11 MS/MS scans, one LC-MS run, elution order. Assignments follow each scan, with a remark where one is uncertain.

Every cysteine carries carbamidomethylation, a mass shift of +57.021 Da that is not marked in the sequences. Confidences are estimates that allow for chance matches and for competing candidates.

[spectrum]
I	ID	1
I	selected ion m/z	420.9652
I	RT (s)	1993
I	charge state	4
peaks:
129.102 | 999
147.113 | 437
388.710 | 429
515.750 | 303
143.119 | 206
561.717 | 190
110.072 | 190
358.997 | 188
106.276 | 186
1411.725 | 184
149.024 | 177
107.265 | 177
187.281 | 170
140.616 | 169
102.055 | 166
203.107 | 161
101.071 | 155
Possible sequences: unassigned

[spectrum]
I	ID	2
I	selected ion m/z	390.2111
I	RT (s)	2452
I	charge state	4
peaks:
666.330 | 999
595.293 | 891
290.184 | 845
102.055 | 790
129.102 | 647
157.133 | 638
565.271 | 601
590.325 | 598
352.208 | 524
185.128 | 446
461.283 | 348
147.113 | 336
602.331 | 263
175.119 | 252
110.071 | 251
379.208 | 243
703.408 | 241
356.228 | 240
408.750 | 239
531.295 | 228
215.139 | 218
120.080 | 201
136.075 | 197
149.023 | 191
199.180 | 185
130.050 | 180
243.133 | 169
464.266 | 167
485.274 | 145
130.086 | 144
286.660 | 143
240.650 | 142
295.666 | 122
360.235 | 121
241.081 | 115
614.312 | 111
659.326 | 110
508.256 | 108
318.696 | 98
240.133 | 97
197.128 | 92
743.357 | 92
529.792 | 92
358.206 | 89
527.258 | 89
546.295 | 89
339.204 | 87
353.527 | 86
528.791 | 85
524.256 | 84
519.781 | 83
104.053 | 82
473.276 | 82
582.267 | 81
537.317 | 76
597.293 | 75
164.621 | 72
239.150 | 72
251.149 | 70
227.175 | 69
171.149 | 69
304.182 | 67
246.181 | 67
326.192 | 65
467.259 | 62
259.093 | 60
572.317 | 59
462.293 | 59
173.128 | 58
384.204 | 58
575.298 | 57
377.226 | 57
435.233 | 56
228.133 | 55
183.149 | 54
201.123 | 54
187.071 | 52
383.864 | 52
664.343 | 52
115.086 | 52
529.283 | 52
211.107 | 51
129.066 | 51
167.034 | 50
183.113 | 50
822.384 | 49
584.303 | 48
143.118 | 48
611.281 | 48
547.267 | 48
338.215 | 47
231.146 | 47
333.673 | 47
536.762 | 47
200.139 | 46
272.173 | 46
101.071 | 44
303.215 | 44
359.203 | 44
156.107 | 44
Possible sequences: unassigned

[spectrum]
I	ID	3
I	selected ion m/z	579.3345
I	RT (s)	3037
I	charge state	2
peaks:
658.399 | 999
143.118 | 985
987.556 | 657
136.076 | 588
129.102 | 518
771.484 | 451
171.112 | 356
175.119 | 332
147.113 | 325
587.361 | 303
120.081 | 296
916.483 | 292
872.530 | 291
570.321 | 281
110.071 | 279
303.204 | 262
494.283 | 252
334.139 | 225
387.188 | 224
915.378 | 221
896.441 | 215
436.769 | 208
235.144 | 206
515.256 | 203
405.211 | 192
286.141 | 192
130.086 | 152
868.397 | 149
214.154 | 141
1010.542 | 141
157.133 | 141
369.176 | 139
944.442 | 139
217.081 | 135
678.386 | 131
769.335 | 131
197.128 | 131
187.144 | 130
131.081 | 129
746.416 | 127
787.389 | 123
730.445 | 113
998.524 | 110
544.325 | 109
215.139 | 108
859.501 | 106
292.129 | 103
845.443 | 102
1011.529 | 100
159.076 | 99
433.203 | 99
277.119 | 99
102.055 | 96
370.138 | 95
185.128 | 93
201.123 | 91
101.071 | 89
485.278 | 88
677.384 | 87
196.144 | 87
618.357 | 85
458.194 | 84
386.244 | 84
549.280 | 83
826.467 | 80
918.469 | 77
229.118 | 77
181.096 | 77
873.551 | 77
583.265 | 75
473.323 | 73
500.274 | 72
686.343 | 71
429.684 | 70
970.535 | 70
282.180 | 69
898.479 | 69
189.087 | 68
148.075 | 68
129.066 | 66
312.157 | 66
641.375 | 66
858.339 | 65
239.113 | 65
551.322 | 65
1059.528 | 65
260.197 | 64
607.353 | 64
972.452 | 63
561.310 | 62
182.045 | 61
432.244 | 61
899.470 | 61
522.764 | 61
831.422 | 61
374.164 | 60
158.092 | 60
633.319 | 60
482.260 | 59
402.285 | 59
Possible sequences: unidentified

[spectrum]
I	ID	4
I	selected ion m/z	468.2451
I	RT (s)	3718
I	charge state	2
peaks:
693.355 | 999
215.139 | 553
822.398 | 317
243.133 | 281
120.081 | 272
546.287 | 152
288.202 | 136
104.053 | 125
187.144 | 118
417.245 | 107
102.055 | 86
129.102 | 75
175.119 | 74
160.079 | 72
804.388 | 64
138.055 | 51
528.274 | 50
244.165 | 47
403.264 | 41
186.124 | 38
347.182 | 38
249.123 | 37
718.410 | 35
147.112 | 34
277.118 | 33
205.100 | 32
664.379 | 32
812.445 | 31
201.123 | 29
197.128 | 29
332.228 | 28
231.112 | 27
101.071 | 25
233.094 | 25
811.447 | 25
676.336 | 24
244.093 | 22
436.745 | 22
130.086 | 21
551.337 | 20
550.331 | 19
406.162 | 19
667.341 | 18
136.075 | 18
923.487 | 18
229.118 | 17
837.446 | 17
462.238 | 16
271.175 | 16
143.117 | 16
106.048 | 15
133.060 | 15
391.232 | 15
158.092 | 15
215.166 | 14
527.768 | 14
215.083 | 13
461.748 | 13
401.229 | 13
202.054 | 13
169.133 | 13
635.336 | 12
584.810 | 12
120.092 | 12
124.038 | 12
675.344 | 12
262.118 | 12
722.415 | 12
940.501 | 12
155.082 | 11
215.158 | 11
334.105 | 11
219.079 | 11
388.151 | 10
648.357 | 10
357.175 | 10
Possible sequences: {"LEFEELR": "very likely, 95%"}
Mass error: -0.4 ppm
Cleavages seen: 6 of 6
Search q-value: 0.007
Fragment assignments: 102.055 [immonium E]; 120.081 [immonium F]; 158.092 [y1-NH3]; 175.119 [y1]; 215.139 [a2]; 243.133 [b2]; 249.123 [internal EF-CO]; 271.175 [y2-NH3]; 277.118 [internal EF]; 288.202 [y2]; 347.182 [y5(2+)]; 388.151 [internal EFE-H2O]; 406.162 [internal EFE]; 417.245 [y3]; 528.274 [y4-H2O]; 546.287 [y4]; 675.344 [y5-H2O]; 693.355 [y5]; 804.388 [y6-H2O]; 822.398 [y6]
Probably mixed in: MTIDQFNFAGKK, 3+, precursor 467.24. Ions: 147.112 [y1]; 233.094 [b2]; 332.228 [y3]; 403.264 [y4]; 550.331 [y5]; 664.379 [y6]; 811.447 [y7]

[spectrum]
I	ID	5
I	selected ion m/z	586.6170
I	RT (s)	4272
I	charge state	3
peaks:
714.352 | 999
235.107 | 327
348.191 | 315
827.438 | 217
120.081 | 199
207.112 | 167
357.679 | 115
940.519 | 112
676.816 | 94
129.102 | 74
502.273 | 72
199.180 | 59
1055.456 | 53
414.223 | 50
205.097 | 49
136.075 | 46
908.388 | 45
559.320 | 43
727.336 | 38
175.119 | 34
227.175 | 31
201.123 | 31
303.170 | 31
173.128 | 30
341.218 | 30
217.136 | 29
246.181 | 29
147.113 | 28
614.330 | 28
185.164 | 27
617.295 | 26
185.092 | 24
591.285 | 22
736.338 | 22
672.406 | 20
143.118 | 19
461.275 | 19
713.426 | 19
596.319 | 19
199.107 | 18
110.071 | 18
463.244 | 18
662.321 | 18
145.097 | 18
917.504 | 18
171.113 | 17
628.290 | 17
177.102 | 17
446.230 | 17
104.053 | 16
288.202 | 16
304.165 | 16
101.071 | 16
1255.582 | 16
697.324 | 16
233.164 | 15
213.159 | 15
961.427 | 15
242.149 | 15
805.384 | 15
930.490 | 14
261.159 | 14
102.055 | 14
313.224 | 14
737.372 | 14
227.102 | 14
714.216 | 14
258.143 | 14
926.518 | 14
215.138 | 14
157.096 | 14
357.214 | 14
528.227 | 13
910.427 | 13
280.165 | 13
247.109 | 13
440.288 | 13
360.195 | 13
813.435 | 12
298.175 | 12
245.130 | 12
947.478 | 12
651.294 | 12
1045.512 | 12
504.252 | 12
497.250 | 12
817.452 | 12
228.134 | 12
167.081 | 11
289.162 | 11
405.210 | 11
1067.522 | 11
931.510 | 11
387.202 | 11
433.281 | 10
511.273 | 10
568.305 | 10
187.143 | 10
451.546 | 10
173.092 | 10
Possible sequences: unidentified
Seems to contain ions of: FGVTPSIFGDASDCRK, 3+, precursor 586.28. Ions: 147.113 [y1]; 205.097 [b2]; 304.165 [b3]; 405.210 [b4]; 463.244 [y3]; 736.338 [y6]; 908.388 [y8]; 1055.456 [y9]

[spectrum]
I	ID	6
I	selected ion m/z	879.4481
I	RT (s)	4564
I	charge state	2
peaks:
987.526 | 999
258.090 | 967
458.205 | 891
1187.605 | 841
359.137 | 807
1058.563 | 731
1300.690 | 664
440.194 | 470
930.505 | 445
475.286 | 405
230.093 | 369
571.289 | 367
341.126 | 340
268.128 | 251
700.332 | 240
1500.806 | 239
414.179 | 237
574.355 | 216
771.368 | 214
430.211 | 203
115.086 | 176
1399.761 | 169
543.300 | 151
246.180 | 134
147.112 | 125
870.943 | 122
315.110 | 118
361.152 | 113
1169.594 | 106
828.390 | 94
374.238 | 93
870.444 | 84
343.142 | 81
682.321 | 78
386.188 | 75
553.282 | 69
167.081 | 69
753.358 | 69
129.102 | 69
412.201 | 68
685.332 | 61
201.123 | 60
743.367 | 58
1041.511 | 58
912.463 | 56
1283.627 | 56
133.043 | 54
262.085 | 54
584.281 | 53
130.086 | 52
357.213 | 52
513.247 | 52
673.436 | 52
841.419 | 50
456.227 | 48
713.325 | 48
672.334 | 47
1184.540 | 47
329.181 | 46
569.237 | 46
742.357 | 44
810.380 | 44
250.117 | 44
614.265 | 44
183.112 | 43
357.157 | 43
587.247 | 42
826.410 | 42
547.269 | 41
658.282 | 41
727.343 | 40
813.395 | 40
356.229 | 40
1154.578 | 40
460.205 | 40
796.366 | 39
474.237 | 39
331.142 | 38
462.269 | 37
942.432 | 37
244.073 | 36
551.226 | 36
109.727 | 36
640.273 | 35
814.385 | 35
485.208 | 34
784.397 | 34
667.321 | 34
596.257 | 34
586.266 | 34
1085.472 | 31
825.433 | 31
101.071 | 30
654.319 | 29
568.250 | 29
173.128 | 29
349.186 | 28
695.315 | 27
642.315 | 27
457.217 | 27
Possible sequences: not identified

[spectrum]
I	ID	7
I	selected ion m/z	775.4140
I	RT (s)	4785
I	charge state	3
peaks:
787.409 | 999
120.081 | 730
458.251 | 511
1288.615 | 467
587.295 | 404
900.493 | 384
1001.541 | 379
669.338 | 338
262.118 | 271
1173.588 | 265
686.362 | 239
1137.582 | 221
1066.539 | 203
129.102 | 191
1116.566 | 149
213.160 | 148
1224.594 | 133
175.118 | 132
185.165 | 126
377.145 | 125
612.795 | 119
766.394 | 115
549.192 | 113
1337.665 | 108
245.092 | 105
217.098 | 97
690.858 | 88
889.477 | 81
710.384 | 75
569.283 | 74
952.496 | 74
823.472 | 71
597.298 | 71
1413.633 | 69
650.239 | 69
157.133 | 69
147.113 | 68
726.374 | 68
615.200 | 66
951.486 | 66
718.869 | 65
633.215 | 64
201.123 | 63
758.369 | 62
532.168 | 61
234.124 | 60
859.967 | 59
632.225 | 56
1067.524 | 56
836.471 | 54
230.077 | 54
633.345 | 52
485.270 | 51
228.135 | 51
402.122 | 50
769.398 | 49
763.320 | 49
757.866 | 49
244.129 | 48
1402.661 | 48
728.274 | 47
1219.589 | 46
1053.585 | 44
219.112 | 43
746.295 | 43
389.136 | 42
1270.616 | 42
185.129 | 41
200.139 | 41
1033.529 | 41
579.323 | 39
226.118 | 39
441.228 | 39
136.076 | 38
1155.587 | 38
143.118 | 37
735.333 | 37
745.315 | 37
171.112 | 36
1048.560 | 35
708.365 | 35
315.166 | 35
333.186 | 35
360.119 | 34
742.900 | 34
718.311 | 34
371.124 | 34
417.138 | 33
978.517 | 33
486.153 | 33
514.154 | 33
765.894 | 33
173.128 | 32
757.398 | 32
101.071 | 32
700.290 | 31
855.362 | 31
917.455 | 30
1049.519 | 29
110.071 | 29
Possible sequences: unknown
Seems to contain ions of: FNDGDTITVEPWR, 2+, precursor 775.36. Ions: 175.118 [y1]; 262.118 [b2]; 377.145 [b3]; 458.251 [y3]; 549.192 [b5]; 587.295 [y4]; 650.239 [b6]; 686.362 [y5]; 787.409 [y6]; 900.493 [y7]; 1001.541 [y8]; 1116.566 [y9]; 1173.588 [y10]; 1288.615 [y11]; 1402.661 [y12]

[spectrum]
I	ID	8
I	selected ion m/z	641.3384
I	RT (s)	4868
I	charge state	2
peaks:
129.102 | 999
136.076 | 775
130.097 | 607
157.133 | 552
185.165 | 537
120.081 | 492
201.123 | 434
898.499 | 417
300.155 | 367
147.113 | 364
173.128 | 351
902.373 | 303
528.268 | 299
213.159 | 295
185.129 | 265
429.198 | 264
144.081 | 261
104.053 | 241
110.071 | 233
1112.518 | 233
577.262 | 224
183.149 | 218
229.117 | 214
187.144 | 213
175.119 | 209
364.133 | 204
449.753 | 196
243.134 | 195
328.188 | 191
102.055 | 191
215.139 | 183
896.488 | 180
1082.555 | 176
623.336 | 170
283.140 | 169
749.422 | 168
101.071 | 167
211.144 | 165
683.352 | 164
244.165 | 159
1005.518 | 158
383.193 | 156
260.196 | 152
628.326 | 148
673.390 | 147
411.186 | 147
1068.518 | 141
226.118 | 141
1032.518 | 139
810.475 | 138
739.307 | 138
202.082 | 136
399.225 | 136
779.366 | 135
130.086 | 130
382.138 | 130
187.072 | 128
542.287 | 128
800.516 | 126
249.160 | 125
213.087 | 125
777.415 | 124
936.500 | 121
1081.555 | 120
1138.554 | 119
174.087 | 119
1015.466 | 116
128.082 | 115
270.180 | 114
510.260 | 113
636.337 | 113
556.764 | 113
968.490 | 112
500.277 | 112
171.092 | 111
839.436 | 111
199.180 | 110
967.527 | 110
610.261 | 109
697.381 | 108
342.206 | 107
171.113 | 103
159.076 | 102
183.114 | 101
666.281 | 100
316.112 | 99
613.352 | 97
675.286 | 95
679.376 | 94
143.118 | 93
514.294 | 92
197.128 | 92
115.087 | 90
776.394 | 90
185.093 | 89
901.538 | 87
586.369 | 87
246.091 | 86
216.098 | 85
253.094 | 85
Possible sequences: {"KAADGDTYTVIK": "toss-up, 40%", "LADELAMYNIK via the M+1 peak": "long shot, 10%"}
Fragment assignments for the first candidate: 129.102 [y1-H2O]; 130.086 [y1-NH3]; 136.076 [immonium Y]; 147.113 [y1]; 183.114 [b2-NH3]; 260.196 [y2]; 839.436 [y7]; 896.488 [y8]; 1082.555 [y10]

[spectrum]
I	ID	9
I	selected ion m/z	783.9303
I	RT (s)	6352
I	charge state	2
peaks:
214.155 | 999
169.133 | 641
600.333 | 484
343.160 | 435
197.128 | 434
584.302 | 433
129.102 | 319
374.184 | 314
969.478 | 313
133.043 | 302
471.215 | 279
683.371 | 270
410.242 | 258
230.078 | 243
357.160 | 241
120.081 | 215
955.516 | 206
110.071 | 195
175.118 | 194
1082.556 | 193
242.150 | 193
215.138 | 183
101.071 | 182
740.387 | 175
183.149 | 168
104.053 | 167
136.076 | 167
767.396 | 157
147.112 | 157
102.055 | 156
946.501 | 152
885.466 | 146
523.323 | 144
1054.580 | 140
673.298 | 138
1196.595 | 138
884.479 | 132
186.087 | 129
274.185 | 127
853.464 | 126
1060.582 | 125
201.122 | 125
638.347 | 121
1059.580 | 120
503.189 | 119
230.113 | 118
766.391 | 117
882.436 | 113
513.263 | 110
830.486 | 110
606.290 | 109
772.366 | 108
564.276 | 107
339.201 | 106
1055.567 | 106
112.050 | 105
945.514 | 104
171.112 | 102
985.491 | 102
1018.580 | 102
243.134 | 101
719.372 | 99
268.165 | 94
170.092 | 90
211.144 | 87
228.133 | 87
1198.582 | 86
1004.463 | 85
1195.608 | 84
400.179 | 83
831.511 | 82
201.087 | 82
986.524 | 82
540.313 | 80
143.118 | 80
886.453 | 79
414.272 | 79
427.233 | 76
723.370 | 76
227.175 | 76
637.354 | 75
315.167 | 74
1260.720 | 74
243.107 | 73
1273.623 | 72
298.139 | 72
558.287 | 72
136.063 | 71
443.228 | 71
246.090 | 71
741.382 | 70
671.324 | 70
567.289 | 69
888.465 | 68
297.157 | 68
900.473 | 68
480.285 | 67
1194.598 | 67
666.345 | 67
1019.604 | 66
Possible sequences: unassigned

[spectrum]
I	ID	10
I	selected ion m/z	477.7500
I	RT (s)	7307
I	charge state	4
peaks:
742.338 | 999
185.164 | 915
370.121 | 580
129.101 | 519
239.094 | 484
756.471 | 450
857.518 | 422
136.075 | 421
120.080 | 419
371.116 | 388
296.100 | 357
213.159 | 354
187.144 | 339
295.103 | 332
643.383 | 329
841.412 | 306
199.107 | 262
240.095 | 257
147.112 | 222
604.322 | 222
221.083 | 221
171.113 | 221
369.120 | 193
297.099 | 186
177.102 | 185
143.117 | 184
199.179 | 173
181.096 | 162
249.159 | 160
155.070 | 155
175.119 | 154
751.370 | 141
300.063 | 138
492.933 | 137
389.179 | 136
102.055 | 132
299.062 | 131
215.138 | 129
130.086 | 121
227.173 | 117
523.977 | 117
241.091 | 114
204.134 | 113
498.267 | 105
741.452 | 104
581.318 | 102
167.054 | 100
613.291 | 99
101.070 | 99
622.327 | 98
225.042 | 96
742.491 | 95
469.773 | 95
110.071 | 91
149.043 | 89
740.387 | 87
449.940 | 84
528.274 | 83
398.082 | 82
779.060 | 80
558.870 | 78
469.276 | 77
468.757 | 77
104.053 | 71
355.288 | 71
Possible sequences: unassigned

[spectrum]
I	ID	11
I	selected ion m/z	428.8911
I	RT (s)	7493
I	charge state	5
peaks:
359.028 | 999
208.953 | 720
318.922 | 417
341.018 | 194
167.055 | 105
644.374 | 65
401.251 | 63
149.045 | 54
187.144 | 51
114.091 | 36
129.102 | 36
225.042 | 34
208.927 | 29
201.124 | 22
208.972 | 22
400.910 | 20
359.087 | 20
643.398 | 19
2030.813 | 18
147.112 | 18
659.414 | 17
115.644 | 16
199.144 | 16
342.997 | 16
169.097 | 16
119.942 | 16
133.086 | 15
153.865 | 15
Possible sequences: no reliable match

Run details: Protease: trypsin. Which instrument and fragmentation? Orbitrap Exploris 480 and HCD.